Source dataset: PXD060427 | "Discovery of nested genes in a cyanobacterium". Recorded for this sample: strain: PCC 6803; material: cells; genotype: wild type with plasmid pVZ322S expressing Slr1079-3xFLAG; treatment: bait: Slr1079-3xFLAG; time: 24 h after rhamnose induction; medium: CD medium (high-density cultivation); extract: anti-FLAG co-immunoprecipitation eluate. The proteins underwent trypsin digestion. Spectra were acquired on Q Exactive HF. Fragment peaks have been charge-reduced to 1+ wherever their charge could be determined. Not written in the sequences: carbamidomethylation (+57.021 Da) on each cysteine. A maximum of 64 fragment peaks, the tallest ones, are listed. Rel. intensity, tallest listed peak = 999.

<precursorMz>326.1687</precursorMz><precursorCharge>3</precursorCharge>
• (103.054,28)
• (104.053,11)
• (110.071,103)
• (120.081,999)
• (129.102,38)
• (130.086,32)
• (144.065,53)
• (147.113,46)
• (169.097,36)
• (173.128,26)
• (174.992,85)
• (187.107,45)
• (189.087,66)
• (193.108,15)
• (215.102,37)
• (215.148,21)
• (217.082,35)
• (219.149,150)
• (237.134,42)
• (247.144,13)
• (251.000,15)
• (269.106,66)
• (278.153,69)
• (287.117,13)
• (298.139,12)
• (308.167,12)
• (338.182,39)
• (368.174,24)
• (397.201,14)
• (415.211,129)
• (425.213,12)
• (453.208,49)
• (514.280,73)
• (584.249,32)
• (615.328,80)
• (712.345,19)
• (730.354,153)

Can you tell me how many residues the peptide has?
The peptide has 8 residues.

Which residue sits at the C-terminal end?
Residue: lysine (K).

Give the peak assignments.
y(1): 147.113
y(2): 278.153
y(3): 415.211
y(4): 514.280
y(5): 615.328
y(5)++: 308.167
y(6): 730.354
b(2): 247.144
y(1)-H2O: 129.102
y(1)-NH3: 130.086
y(3)-H2O: 397.201
y(6)-H2O: 712.345
a(2): 219.149
internal VD-CO: 187.107
internal DT-CO: 189.087
internal VD: 215.102
internal DT: 217.082
internal VH: 237.134
internal HM: 269.106
internal TVH: 338.182
internal VHM: 368.174
internal DTVH: 453.208
Imm-M: 104.053
Imm-H: 110.071
Imm-F: 120.081

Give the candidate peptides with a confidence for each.
  FVDTVHMK (99%)